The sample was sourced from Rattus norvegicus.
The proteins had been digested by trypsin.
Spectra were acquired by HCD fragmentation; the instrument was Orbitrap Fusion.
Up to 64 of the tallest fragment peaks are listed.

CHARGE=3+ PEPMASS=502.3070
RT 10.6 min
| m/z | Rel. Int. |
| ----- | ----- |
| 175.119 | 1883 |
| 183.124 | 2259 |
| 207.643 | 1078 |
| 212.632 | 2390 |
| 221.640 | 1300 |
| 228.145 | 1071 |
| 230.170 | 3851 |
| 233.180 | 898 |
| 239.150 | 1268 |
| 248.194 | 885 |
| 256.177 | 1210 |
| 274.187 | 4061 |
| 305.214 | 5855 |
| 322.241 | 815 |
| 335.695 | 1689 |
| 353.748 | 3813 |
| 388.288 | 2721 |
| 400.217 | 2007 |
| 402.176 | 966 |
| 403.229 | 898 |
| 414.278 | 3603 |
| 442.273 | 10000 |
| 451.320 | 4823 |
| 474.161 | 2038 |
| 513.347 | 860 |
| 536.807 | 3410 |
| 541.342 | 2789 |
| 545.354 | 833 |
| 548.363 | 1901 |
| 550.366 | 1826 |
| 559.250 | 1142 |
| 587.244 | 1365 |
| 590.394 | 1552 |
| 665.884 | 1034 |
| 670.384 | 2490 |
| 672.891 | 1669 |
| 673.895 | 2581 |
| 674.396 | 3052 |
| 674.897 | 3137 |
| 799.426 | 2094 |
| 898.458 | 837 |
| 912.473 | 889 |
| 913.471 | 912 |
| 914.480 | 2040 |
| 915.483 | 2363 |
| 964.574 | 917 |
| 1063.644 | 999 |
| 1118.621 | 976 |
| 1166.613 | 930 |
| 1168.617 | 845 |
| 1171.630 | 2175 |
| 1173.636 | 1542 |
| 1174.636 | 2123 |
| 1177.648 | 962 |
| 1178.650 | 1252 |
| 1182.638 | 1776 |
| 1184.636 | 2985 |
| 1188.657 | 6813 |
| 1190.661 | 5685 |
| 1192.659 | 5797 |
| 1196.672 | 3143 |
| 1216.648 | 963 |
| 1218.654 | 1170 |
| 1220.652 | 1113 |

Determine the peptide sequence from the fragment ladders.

Precursor record: m/z 502.3070 | charge 3+ | neutral mass 1503.899 Da.

The y series goes from the C-terminus, and its starting value is water plus a proton (19.018):
y1 451.320: +432.302 = K(+304.21)
y ion 964.574: +513.254 = residues left unassigned
y ion 1063.644: +99.070 = V
Interval from the last y ion to the full peptide (MH+): 441.26 = H with the terminal +304.21

From a start of one proton (1.007), the b ions read from the N-terminal end:
b1 442.273: +441.266 = H with the terminal +304.21
b2 541.342: +99.069 = V
b3 670.384: +129.042 = E
b4 799.426: +129.042 = E
From the final b ion to the whole peptide (MH+ minus water): 687.47 = residues left unassigned

Across the two ladders, b 799.426 to the complement of y 451.320: 255.17 = tentatively R + V, order unknown

What the steps support is [TMTpro]-HVEE<255.17>K[TMTpro]; they leave the rest open.

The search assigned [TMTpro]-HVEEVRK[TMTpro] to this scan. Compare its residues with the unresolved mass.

The gap of 255.17 is VR, calculated 255.170.
The peptide's calculated mass is 1503.902 Da.

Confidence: 98%
Peak identities: 442.273 (b1) | 305.214 (whole tag) | 451.320 (y1) | 353.748 (y3^2+) | 414.278 (a1) | 541.342 (b2) | 670.384 (b3) | 799.426 (b4) | 400.217 (b4^2+) | 335.695 (b3^2+) | 590.394 (y2-NH3) | 221.640 (b1^2+) | 1063.644 (y6) | 964.574 (y5) | 513.347 (a2)